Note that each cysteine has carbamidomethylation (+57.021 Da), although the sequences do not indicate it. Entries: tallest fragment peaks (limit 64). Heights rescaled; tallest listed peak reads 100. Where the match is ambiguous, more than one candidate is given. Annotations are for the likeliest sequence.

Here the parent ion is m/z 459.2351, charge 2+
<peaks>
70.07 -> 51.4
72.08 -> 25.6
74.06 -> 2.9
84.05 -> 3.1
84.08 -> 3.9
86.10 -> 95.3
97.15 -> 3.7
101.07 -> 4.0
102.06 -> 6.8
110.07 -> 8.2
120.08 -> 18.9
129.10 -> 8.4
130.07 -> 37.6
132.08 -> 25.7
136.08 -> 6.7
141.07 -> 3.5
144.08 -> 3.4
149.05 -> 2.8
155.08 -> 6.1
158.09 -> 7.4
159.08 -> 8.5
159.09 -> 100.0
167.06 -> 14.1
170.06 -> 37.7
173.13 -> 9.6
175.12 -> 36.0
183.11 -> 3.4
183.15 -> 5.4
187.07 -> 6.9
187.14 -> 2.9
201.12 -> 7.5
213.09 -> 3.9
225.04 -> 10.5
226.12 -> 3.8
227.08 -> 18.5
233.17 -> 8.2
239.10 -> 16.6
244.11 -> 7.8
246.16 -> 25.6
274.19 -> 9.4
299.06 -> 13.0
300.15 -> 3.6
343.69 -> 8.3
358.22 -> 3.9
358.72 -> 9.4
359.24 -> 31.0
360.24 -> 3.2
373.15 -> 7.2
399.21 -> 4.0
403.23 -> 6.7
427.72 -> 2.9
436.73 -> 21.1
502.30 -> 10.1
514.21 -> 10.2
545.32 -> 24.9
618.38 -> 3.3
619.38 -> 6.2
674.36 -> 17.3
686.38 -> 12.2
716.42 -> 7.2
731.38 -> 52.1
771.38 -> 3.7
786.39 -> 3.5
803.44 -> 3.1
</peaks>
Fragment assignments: 175.12 is y1, 246.16 is y2, 359.24 is y3, 545.32 is y4, 674.36 is y5, 731.38 is y6, 244.11 is b2, 373.15 is b3, 158.09 is y1-NH3, 159.08 is internal-GE-CO, 187.07 is internal-GE, 84.05 is imm. E-H2O, 86.10 is imm. L/I, 102.06 is imm. E, 159.09 is imm. W
Call: WGEWLAR 0.99
Formula: C44H60N12O10 | Intensity explained: 46% | Bond coverage: 6 of 6 | Taxon: Paracoccus denitrificans | Residues whose order the peaks leave open: none

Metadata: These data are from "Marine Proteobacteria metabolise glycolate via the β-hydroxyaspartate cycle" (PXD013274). Organism(s): Paracoccus denitrificans PD1222. Sample conditions: strain: PD1222; material: cells; time: mid-exponential phase; extract: SDS lysate, tryptic peptides (SP3). Protein cleavage by trypsin. Acquired on Q Exactive.